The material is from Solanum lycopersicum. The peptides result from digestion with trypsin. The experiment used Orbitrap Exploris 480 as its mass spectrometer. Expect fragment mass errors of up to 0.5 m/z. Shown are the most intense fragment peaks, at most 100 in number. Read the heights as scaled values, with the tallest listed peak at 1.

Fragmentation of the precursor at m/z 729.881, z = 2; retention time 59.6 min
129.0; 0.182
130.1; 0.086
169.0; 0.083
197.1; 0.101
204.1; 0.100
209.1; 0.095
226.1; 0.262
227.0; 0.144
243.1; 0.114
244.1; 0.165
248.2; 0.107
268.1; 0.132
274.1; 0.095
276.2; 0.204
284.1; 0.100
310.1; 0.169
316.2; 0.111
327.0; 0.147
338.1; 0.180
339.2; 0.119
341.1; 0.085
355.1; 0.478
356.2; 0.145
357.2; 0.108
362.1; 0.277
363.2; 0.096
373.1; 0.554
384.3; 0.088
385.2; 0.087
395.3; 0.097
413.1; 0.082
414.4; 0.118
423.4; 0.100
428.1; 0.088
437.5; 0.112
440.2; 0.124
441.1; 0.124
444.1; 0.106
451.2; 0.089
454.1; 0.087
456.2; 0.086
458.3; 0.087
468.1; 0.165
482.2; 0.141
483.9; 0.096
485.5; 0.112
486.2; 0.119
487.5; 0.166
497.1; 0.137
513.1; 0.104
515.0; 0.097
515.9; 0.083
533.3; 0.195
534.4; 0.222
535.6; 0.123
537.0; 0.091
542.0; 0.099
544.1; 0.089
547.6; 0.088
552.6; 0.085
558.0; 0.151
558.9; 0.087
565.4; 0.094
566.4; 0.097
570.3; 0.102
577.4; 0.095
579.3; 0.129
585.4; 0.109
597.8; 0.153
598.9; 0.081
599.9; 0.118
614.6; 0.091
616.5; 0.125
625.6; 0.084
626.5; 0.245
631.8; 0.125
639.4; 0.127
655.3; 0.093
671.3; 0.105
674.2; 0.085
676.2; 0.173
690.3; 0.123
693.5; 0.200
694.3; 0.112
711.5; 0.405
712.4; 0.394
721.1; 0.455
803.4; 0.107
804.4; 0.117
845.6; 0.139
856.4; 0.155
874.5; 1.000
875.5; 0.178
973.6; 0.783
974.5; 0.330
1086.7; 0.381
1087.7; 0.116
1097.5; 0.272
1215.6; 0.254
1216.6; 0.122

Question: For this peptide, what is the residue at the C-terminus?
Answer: Lysine, symbol K.

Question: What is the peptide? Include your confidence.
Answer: ENELVALRGDGTGK 0.99

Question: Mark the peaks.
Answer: 204.1: y2, 362.1: y4, 690.3: y7, 803.4: y8, 874.5: y9, 973.6: y10, 1086.7: y11, 1215.6: y12, 244.1: b2, 373.1: b3, 486.2: b4, 1097.5: b10, 856.4: y9-H2O, 226.1: b2-H2O, 355.1: b3-H2O, 468.1: b4-H2O, 721.1: precursor-H2O 2+, 363.2: y4 isotope, 875.5: y9 isotope, 974.5: y10 isotope, 1087.7: y11 isotope, 1216.6: y12 isotope